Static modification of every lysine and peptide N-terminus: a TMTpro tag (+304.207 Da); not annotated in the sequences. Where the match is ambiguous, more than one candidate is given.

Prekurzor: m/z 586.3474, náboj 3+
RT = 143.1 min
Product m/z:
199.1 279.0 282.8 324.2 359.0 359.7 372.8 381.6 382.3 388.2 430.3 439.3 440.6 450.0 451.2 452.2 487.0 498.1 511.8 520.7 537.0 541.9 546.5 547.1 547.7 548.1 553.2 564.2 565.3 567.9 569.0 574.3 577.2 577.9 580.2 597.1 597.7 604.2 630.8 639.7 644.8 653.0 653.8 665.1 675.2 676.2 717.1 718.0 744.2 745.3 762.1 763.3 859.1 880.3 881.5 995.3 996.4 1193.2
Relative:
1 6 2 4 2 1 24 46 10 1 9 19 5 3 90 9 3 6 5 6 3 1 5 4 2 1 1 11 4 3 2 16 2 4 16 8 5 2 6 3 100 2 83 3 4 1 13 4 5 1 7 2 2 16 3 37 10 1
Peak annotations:
  451.2 y1 +K
  564.2 y2 +I
  665.1 y3 +T
  762.1 y4 +P
  381.6 y4^2
  439.3 y5^2 +D
  520.7 y6^2 +Y
  577.2 y7^2 +I
  604.2 b3 +LEG
  717.1 b4 +I
  880.3 b5 +Y
  440.6 b5^2
  995.3 b6 +D
  498.1 b6^2
  653.8 b9^2 +PTI
  744.2 y4-H2O
  430.3 y5-H2O^2
  511.8 y6-H2O^2
  644.8 b9-H2O^2
  580.2 parent-H2O^3
  452.2 y1 isotope
  565.3 y2 isotope
  718.0 b4 isotope
  745.3 y4-H2O isotope
  881.5 b5 isotope
  996.4 b6 isotope
Match: LEGIYDPTIK
ID confidence: firm
Modified residues: only the fixed ones | Calculated monoisotopic mass: 1756.0268 Da | Explained intensity: 80% | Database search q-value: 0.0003 | Source protein: Gp2.62 (2.62, B6V2M6) | Location: 50-59 | Stretches of unproven order: L1-G3

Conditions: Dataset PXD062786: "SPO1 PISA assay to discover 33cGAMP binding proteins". organism=Bacillus phage SPO1. The protein sample was treated with trypsin for digestion. The measurements used Orbitrap Eclipse as the mass spectrometer and CID for fragmentation. Fragment m/z values are accurate only to about 0.5.